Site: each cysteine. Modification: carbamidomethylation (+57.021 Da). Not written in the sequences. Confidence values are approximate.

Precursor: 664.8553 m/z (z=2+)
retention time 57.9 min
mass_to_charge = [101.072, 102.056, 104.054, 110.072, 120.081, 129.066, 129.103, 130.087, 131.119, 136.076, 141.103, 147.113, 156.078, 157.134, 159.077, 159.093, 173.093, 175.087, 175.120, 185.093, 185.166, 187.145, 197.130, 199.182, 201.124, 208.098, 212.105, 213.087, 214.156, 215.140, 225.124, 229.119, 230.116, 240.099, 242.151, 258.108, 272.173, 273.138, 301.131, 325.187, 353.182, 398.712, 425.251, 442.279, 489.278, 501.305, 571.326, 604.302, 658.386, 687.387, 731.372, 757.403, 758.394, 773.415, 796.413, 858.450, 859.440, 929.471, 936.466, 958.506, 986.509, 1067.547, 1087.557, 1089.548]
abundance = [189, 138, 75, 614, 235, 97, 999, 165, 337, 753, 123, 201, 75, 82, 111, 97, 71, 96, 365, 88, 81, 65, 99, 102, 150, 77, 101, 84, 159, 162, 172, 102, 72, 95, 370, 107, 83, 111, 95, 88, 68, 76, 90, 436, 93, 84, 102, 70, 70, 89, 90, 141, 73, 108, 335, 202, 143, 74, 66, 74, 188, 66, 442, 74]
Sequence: IQTGATWEPLGR (99%)
Calculated monoisotopic mass: 1327.6884 Da | Mass error: +5.7 ppm | Share of listed intensity explained: 32% | Cleavages seen: 7 of 11 | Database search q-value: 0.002 | Observed mass: 1327.696 Da | Cleavage: one end was not made by the enzyme | Residues the ladder does not order: I1-Q2, G4-A5, P9-G11
Interpreted peaks:
mz,ion
1087.557,y10
442.279,y4
242.151,b2
175.120,y1
858.450,y7
101.072,Q immonium
986.509,y9
225.124,b2-NH3
214.156,a2
757.403,y6
102.056,E immonium
571.326,y5
212.105,internal-TGA-H2O
159.093,W immonium
425.251,y4-NH3
325.187,b3-H2O
230.116,internal-TGA

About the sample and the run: The study covers Candidatus Kuenenia stuttgartensis and Candidatus Brocadia sapporoensis. Bead-beating lysis, TCA precipitation, reduction/alkylation, trypsin digestion, HLB desalting, optional ZIC glycopeptide enrichment or in-gel digestion; nanoLC C18 on Q Exactive Plus, DDA top10 (MS2 17K or 140K resolution). Recorded for this sample: material: enrichment culture biomass. Digestion was done with trypsin. Frag. method: HCD.